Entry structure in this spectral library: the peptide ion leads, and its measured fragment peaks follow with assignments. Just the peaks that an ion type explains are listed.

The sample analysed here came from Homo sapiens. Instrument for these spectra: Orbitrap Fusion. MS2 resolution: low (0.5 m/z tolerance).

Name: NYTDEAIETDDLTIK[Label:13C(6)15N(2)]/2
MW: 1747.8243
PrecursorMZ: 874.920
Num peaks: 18
155.05 34 y1
250.09 100 a2
261.15 28 b2-NH3
278.12 52 b2
369.28 31 y3
482.32 29 y4
597.31 27 y5
813.42 41 y7
814.45 22 y7 13C
942.48 67 y8
943.48 31 y8 13C
1055.53 51 y9
1056.46 27 y9 13C
1126.56 38 y10
1127.56 25 y10 13C
1370.61 26 y12
1471.63 35 y13
1472.63 25 y13 13C
Estimated probability: 99%